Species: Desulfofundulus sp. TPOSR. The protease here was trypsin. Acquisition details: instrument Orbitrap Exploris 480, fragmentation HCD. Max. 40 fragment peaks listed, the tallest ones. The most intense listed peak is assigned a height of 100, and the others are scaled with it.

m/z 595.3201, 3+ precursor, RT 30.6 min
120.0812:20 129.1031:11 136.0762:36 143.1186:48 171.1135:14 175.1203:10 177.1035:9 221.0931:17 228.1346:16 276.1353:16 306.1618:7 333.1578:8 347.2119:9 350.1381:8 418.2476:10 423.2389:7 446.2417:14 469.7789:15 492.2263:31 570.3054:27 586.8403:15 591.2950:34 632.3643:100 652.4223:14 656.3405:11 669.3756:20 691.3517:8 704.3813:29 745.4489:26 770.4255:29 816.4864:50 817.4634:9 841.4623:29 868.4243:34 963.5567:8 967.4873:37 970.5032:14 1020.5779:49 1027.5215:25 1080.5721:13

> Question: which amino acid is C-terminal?
Arginine, symbol R.

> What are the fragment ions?
175.1203 -> y1; 306.1618 -> y2; 492.2263 -> y4; 591.2950 -> y5; 704.3813 -> y6; 817.4634 -> y7; 656.3405 -> b6; 868.4243 -> b8; 967.4873 -> b9; 1080.5721 -> b10

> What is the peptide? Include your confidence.
AALREDPDVILVGEMR
Assignment confidence: 99%